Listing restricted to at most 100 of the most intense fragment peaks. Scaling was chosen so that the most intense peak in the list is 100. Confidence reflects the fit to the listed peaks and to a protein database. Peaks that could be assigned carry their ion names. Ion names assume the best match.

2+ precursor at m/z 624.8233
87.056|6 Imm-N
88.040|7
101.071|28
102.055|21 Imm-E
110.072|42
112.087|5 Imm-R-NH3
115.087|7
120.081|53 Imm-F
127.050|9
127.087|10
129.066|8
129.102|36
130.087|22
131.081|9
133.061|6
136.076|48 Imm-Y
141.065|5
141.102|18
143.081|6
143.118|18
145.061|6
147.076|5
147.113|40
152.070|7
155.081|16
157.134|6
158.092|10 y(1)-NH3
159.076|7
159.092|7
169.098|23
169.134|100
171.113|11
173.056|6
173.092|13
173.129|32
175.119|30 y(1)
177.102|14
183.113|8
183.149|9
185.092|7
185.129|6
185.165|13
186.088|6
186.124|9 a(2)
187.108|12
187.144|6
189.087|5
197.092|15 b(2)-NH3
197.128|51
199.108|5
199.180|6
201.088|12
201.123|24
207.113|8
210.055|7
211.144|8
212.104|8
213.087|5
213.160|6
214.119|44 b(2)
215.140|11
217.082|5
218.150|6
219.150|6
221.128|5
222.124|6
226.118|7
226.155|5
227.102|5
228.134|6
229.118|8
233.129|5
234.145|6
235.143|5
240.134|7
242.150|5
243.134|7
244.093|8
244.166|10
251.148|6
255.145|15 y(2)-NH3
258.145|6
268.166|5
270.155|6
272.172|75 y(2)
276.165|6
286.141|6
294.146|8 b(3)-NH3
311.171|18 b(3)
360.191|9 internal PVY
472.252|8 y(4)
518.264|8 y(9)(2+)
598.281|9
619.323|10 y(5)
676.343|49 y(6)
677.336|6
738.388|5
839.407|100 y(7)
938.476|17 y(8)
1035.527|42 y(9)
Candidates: {"VNPVYGFAEPR": "99%"}
Formula: C58H85N15O16 | Precursor mass error: +1.7 ppm | Intensity explained: 40% | Backbone bonds with an ion: 8 of 10 | Organism: Caenorhabditis elegans | Neutral mass: 1247.632 Da | Residues whose order the peaks leave open: V1-N2, A8-E9

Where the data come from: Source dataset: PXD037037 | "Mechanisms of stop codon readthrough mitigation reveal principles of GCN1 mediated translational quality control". Species listed for the study: Caenorhabditis elegans and Homo sapiens. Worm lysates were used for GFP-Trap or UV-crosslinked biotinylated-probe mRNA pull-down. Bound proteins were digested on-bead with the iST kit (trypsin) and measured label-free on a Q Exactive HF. enzyme=trypsin. Run on Q Exactive HF, fragmented with HCD.